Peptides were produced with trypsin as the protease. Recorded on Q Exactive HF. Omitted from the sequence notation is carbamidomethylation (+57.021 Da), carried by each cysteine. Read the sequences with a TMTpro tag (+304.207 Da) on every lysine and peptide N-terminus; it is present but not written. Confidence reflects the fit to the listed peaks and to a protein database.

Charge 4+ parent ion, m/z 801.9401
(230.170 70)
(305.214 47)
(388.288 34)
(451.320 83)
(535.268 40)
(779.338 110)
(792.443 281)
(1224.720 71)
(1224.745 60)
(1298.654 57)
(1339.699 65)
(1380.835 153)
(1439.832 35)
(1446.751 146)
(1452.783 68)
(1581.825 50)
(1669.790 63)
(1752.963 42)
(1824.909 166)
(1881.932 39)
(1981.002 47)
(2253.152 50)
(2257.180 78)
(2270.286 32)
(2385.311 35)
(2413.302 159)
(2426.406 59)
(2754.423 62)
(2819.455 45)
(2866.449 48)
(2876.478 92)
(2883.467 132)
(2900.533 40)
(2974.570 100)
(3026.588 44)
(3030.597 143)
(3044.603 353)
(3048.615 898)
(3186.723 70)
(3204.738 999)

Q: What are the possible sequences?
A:
  N(deam)DEDQKIEQDGVKPEDK (95%)

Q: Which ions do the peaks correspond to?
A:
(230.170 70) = unassigned
(305.214 47) = whole tag
(388.288 34) = unassigned
(451.320 83) = y1
(535.268 40) = b2
(779.338 110) = b4
(792.443 281) = y4
(1224.720 71) = unassigned
(1224.745 60) = y5
(1298.654 57) = unassigned
(1339.699 65) = b6
(1380.835 153) = y7
(1439.832 35) = unassigned
(1446.751 146) = unassigned
(1452.783 68) = b7
(1581.825 50) = b8
(1669.790 63) = unassigned
(1752.963 42) = y10
(1824.909 166) = b10
(1881.932 39) = b11
(1981.002 47) = b12
(2253.152 50) = unassigned
(2257.180 78) = unassigned
(2270.286 32) = unassigned
(2385.311 35) = a13
(2413.302 159) = b13
(2426.406 59) = y13
(2754.423 62) = b16
(2819.455 45) = unassigned
(2866.449 48) = unassigned
(2876.478 92) = unassigned
(2883.467 132) = unassigned
(2900.533 40) = unassigned
(2974.570 100) = unassigned
(3026.588 44) = unassigned
(3030.597 143) = unassigned
(3044.603 353) = unassigned
(3048.615 898) = unassigned
(3186.723 70) = unassigned
(3204.738 999) = prec

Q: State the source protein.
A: Neuromodulin (Gap43, P07936), residues 14 to 30.

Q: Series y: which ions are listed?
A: y1, y4, y5, y7, y10 and y13.

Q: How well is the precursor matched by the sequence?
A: With a calculated m/z of 801.9399, the error comes to +0.3 ppm.

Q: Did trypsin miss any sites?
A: 1 altogether: after K6.